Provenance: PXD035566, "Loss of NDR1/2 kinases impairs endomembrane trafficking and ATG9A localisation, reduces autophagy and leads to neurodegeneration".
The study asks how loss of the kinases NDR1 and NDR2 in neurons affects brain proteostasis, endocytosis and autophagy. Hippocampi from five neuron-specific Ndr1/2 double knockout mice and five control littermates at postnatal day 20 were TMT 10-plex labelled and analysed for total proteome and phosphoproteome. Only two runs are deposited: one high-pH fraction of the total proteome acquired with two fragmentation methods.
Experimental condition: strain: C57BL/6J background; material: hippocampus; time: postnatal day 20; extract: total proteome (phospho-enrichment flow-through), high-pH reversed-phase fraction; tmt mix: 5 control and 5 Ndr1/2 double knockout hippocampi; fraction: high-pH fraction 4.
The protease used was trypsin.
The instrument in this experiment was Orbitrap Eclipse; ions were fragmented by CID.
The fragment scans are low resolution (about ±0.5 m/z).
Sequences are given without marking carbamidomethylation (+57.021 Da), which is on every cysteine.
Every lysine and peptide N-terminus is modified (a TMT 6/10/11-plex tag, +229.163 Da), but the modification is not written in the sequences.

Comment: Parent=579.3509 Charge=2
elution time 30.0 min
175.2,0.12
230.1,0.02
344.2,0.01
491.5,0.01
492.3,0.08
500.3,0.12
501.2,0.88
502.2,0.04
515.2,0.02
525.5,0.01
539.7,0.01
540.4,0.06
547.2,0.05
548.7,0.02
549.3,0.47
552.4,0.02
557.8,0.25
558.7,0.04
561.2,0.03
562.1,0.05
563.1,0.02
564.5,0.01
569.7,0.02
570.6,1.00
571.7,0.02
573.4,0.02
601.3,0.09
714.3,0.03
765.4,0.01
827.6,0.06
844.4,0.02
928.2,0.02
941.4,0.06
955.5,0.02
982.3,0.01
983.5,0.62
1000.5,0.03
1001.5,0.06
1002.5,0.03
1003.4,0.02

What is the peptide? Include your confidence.
GGQELIRR
Probability: 0.99

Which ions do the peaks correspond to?
y1 = 175.2 | b7^2+ = 492.3 | y4-NH3 = 540.4 | prec-H2O^2+ = 570.6 | b4 = 601.3 | b5 = 714.3 | b6 = 827.6 | b7 = 983.5

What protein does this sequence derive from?
Intercellular adhesion molecule 5 (Icam5, Q60625), residues 160 to 167.

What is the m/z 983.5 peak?
That peak, m/z 983.5, is b7: the first 7 residues (GGQELIR), charge 1+.